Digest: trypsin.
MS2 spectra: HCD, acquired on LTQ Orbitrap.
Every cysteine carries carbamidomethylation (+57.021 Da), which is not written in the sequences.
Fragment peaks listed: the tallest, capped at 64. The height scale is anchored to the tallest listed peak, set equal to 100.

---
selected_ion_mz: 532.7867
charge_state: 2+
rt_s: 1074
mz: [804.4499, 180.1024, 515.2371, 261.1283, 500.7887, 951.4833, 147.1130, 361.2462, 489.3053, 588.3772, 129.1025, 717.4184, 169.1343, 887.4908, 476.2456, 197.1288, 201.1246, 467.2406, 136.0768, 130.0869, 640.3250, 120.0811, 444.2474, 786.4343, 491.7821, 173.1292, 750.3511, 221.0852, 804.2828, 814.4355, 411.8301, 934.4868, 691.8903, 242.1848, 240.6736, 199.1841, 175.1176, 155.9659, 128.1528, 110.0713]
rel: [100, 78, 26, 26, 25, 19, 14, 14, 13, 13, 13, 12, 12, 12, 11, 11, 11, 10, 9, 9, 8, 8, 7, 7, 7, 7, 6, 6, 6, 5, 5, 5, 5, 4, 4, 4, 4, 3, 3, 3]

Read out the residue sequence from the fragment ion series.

The precursor has m/z 532.7867 and charge 2+, which gives a neutral mass of 1063.559 Da.

y ions, from the C-terminus, starting at water plus a proton (19.018):
y1 147.1130: +128.0952 = K
y3 361.2462: +214.1332 = maybe L/I + T; order not shown
y4 489.3053: +128.0591 = Q
y5 588.3772: +99.0719 = V
y6 717.4184: +129.0412 = E
y7 804.4499: +87.0315 = S
y8 951.4833: +147.0334 = M(+15.99)
Between the last y ion and the whole peptide (MH+): 113.08 = L/I

Reading, N- to C-terminus: LM(ox)SEVQ<214.1332>K (unresolved stretches are given as masses). Leu and Ile weigh the same, so both are written L.

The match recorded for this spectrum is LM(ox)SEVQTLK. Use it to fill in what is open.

TL accounts for the 214.1332 gap (calc. 214.132).
Peptide mass: 1063.558 Da (calculated).

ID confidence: 99%
Identified fragments: {"129.1025": "y1-H2O", "130.0869": "y1-NH3", "147.1130": "y1", "197.1288": "b2-CH4SO", "261.1283": "b2", "361.2462": "y3", "444.2474": "y8-CH4SO 2+", "467.2406": "y8-H2O 2+", "476.2456": "y8 2+", "489.3053": "y4", "500.7887": "parent-CH4SO 2+", "588.3772": "y5", "717.4184": "y6", "786.4343": "y7-H2O", "804.4499": "y7", "887.4908": "y8-CH4SO", "951.4833": "y8"}